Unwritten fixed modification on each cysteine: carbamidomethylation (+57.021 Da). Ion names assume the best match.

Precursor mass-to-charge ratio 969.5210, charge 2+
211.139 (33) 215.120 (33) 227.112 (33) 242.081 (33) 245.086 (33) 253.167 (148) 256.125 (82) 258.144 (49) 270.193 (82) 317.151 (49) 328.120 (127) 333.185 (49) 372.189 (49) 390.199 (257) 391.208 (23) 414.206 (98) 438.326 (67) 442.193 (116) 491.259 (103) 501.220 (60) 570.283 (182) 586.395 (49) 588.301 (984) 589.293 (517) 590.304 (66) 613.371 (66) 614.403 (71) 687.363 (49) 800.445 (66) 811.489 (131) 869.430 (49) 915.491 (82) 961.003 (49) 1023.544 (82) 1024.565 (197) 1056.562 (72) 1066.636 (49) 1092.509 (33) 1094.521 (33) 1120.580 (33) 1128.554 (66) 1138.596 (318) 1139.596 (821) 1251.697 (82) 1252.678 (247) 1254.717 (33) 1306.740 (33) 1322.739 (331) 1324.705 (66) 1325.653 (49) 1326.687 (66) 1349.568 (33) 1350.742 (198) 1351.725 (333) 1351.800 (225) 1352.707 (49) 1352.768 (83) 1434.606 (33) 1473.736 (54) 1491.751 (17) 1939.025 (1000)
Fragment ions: b(2)-NH3 253.167 | y(2)-H2O 258.144 | b(2) 270.193 | y(4)-H2O 372.189 | y(4) 390.199 | PTGGE internal 442.193 | y(6)-H2O 570.283 | y(6) 588.301 | b(5) 613.371 | y(7) 687.363 | y(8) 800.445 | b(7) 811.489 | y(9) 915.491 | precursor-NH3++ 961.003 | b(9) 1023.544 | b(10)-H2O 1120.580 | b(10) 1138.596 | b(11) 1251.697 | a(12) 1322.739 | y(13) 1325.653 | b(12) 1350.742
Likeliest peptide: LRPVFPTPDDIVPTGGEK (highly likely, 90%)
Chemical formula: C88H140N22O27
Mass error: +0.8 ppm
Share of listed intensity explained: 40%
Cleavages seen: 8 of 17
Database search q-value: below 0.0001
Measured neutral mass: 1937.027 Da

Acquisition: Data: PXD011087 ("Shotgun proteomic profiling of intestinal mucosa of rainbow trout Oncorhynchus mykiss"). Origin (species): Oncorhynchus mykiss. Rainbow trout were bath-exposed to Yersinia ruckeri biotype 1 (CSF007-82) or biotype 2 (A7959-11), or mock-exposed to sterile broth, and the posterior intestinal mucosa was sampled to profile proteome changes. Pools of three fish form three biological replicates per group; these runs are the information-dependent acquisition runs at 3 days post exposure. The sample: material: posterior intestinal mucosa; treatment: mock exposure (sterile tryptic soya broth); time: 3 days post exposure; extract: FASP tryptic digest. Proteins were digested with trypsin. Spectrometer: TripleTOF 5600.